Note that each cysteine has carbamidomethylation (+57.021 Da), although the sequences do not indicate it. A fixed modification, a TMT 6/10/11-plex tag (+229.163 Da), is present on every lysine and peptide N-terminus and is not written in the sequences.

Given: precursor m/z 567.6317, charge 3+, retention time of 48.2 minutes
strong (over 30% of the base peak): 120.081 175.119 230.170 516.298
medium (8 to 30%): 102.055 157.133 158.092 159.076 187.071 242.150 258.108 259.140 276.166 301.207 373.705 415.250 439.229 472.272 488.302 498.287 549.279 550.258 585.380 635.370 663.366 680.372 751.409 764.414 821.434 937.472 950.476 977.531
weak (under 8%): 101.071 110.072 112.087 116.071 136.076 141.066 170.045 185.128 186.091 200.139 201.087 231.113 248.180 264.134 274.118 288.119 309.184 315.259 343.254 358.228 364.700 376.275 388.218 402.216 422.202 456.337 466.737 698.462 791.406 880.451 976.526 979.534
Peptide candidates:
  AGGTFTGEALQYTR (very high)
Theoretical neutral mass: 1699.8732 Da | Precursor mass error: +0.0 ppm | Share of listed intensity explained: 79% | Cleavages seen: 12 of 13 | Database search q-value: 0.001 | Measured neutral mass: 1699.873 Da | Specificity: one end was not made by the enzyme | Stretches of unproven order: L10-Q11
Peak labels: {"175.119": "y(1)+", "276.166": "y(2)+", "439.229": "y(3)+", "680.372": "y(5)+", "751.409": "y(6)+", "880.451": "y(7)+", "937.472": "y(8)+", "301.207": "b(1)+", "358.228": "b(2)+", "415.250": "b(3)+", "516.298": "b(4)+", "663.366": "b(5)+", "764.414": "b(6)+", "821.434": "b(7)+", "950.476": "b(8)+", "158.092": "y(1)-NH3+", "259.140": "y(2)-NH3+", "422.202": "y(3)-NH3+", "549.279": "y(4)-H2O+", "550.258": "y(4)-NH3+", "498.287": "b(4)-H2O+", "488.302": "a(4)+", "635.370": "a(5)+", "141.066": "GT-H2O internal", "157.133": "AL-CO internal", "159.076": "GT internal", "185.128": "AL internal", "187.071": "GE internal", "201.087": "EA internal", "242.150": "LQ internal", "258.108": "GEA internal", "288.119": "TGE internal", "101.071": "imm Q", "102.055": "imm E", "112.087": "imm R-NH3", "120.081": "imm F", "136.076": "imm Y", "230.170": "whole tag"}

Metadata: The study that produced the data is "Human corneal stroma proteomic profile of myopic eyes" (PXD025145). The sample derives from Homo sapiens. Recorded for this sample: run type: fraction series; material: corneal stroma tissue (surgical lenticule); clinical group: myopia; tmt channels: low myopia (3 pools) and high myopia (3 pools); fraction: fraction 8. Digestion enzyme: trypsin. MS/MS on Q Exactive, fragmentation by HCD.